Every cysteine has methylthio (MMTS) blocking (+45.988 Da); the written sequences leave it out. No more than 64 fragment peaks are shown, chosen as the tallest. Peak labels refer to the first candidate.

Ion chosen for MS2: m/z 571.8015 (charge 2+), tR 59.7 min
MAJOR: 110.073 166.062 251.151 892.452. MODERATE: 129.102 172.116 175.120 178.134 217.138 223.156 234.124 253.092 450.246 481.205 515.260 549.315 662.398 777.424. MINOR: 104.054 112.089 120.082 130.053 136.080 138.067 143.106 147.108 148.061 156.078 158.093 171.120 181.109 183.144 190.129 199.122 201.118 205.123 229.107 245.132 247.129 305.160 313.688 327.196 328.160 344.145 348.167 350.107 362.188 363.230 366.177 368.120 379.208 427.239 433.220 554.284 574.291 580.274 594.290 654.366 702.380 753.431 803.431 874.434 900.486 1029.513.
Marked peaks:
y(1): 175.120
y(3): 379.208
y(4): 450.246
y(5): 549.315
y(6): 662.398
y(7): 777.424
y(8): 892.452
y(9): 1029.513
y(9)^2+: 515.260
b(2): 251.151
b(3): 366.177
b(4): 481.205
b(5): 594.290
y(1)-NH3: 158.093
y(2)-NH3: 305.160
y(4)-NH3: 433.220
y(8)-H2O: 874.434
b(3)-H2O: 348.167
a(2): 223.156
int HD: 253.092
int DDL: 344.145
int HDD: 368.120
imm. H: 110.073
imm. F: 120.082
Rank 1: LHDDLVAGFR
Match confidence: secure, 99%
PTMs: none
Calculated mass: 1141.5880 Da
Mass error: +0.4 ppm
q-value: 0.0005

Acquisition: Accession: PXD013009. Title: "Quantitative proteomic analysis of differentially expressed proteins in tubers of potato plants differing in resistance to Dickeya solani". Sample: Solanum tuberosum. Sample details: material: tuber tissue. Peptides were produced with trypsin as the protease. These spectra were measured on Q Exactive.